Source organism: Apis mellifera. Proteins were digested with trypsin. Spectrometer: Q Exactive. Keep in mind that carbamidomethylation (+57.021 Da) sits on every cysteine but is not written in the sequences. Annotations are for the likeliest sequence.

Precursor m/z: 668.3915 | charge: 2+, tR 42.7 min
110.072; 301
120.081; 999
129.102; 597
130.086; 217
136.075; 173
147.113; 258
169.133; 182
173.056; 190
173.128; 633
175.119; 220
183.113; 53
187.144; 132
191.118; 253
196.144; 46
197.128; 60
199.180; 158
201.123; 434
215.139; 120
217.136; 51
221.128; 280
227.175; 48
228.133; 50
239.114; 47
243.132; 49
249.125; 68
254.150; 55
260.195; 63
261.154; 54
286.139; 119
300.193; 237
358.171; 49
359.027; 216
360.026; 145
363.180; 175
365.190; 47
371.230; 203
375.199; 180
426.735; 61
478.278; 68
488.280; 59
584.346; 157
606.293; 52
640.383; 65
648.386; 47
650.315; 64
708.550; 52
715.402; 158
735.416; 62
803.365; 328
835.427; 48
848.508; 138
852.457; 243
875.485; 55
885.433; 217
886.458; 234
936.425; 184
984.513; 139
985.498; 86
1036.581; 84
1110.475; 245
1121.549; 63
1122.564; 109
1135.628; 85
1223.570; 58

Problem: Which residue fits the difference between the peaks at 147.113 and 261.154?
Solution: The match is asparagine (N): gap 114.041, residue mass 114.043.

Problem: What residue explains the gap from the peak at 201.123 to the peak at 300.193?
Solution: Delta = 99.070; match: valine (V) (residue mass 99.068).

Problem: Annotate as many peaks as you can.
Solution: 147.11: y1, 261.15: y2, 375.20: y3, 488.28: y4, 715.40: y6, 852.46: y7, 426.74: y7²⁺, 1036.58: y9, 201.12: b2, 300.19: b3, 371.23: b4, 735.42: b7, 848.51: b8, 129.10: y1-H2O, 130.09: y1-NH3, 358.17: y3-NH3, 584.35: y5-NH3, 835.43: y7-NH3, 183.11: b2-H2O, 173.13: a2, 365.19: LHN internal, 478.28: LHNL internal, 110.07: immonium H

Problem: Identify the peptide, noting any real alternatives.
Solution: SIVALHNLINNK (confidence 99%)

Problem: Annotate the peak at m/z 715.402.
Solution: m/z 715.402 is assigned as y6, that is, the last 6 residues (NLINNK), charge 1+.

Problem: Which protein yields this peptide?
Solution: 26S proteasome non-ATPase regulatory subunit 7 (408413, A0A7M7R2P6), residues 271 to 282.

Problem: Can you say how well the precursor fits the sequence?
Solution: m/z (calc) = 668.3908; error = +1.1 ppm.